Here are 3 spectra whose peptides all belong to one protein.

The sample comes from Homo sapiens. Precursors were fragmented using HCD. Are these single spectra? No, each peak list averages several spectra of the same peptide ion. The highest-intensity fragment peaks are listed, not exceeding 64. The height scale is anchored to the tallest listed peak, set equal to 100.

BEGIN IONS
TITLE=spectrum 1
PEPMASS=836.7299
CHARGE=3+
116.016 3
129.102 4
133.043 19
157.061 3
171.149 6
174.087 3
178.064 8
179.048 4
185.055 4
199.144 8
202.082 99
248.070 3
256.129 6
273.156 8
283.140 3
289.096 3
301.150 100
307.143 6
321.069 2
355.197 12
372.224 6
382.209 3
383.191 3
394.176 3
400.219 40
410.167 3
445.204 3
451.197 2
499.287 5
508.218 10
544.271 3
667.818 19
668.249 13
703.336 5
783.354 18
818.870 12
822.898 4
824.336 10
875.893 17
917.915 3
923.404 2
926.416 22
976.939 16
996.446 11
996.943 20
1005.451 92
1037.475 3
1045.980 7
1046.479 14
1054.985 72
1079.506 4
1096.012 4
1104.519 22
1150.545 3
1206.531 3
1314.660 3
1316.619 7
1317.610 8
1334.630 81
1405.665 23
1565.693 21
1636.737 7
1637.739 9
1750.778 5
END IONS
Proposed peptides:
1. SNVVVGTTNAC[Carbamidomethyl]APSARVGVC[Carbamidomethyl]GGSC[Carbamidomethyl]K, near certain, 99%
Identified fragments: b3 at 301.150; b2 at 202.082; y20^2 at 1005.451; y13 at 1334.630; y21^2 at 1054.985; b4 at 400.219; y14 at 1405.665; y22^2 at 1104.519; y18^2 at 926.416; y15 at 1565.693; y20-NH3^2 at 996.943; Imm-C(cam) at 133.043; y13^2 at 667.818; y15^2 at 783.354; y17^2 at 875.893; y19^2 at 976.939; y21-NH3^2 at 1046.479; y6 at 668.249; y16^2 at 818.870; y20-H2O^2 at 996.446; y8 at 824.336; y5 at 508.218; y16 iso1 at 1637.739; internal-VV at 199.144; y13-NH3 at 1317.610; a3 at 273.156; y16 at 1636.737; y21-H2O^2 at 1045.980; y13-H2O at 1316.619; y2 at 307.143; internal-VV-CO at 171.149; internal-APS at 256.129; a4 at 372.224; y17 at 1750.778; y14^2 at 703.336; b5 at 499.287; y1-H2O at 129.102; b2-NH3 at 185.055; y10 at 1079.506; y22-NH3^2 at 1096.012; internal-SC[Carbamidomethyl] at 248.070; b4-NH3 at 383.191; b4-H2O at 382.209; y11 at 1150.545; y3 at 394.176; a2 at 174.087; b3-H2O at 283.140; y9 at 923.404; y4 at 451.197

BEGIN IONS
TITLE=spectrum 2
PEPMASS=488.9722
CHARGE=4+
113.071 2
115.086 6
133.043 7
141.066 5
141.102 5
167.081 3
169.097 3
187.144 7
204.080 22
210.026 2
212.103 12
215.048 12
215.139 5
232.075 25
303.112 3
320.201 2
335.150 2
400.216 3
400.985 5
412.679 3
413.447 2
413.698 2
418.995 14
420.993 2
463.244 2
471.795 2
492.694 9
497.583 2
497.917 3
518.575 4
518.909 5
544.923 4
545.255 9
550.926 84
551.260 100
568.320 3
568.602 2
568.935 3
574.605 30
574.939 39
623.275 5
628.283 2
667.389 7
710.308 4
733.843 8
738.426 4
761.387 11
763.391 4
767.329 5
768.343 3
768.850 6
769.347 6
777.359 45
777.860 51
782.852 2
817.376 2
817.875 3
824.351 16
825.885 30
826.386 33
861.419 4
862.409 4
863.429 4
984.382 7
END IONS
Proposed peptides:
1. AC[Carbamidomethyl]APSARVGVC[Carbamidomethyl]GGSC[Carbamidomethyl]KRC[Carbamidomethyl], near certain, 99%
Identified fragments: y15^3 iso1 at 551.260; y15^3 at 550.926; y14^2 iso1 at 777.860; y14^2 at 777.359; y16^3 iso1 at 574.939; y15^2 iso1 at 826.386; y16^3 at 574.605; y15^2 at 825.885; b2 at 232.075; a2 at 204.080; y7 at 824.351; y8^2 at 492.694; y13^2 at 733.843; Imm-C(cam) at 133.043; y8 at 984.382; y14-NH3^2 iso1 at 769.347; y14-NH3^2 at 768.850; y6 at 767.329; y4 at 623.275; internal-AP-CO at 141.102; y14^3 iso1 at 518.909; y14^3 at 518.575; y5 at 710.308; b3 at 303.112; y6 iso1 at 768.343; y7^2 at 412.679; internal-PSARVG at 568.320; y15-NH3^2 iso1 at 817.875; internal-AP at 169.097; y15^4 iso1 at 413.698; y15-NH3^2 at 817.376; y15^4 at 413.447; y3 at 463.244; y2 at 335.150

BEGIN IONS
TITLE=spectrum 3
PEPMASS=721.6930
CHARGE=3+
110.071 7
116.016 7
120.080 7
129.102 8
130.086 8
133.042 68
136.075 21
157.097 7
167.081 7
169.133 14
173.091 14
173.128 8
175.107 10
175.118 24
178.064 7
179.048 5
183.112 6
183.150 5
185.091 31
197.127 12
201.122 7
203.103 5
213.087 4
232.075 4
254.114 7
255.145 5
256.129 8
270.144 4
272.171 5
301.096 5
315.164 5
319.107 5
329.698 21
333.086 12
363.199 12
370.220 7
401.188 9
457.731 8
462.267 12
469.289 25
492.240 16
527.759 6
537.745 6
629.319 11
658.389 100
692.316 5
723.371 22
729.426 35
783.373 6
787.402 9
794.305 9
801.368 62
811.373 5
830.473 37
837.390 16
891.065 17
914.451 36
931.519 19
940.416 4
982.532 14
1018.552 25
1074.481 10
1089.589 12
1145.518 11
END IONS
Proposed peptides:
1. RGGVVC[Carbamidomethyl]GDLC[Carbamidomethyl]ASTTAPVVSTR, near certain, 99%
Identified fragments: y6 at 658.389; Imm-C(cam) at 133.042; b8 at 801.368; y8 at 830.473; b9 at 914.451; y7 at 729.426; internal-TT-H2O at 185.091; y10 at 1018.552; b5 at 469.289; y1 at 175.118; y6^2 at 329.698; y9 at 931.519; internal-PV-CO at 169.133; internal-TA at 173.091; internal-PV at 197.127; y11 at 1089.589; internal-C[Carbamidomethyl]GD at 333.086; y4 at 462.267; y3 at 363.199; b6 at 629.319; b11 at 1145.518; b10 at 1074.481; internal-TT-CO at 175.107; b8^2 at 401.188; b9^2 at 457.731; internal-GV-CO at 129.102; internal-GV at 157.097; b4 at 370.220; b10^2 at 537.745; internal-TT at 203.103; b6^2 at 315.164; internal-C[Carbamidomethyl]AS-H2O at 301.096; internal-C[Carbamidomethyl]AS at 319.107; internal-C[Carbamidomethyl]A at 232.075; internal-TAP at 270.144

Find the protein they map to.
Keratin, type II cuticular Hb6 (KRT86, O43790).

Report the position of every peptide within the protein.
RGGVVCGDLCASTTAPVVSTR (432-452), SNVVVGTTNACAPSARVGVCGGSCK (460-484), ACAPSARVGVCGGSCKRC (469-486).

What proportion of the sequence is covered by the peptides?
In residues: 48 of 486, or 10%.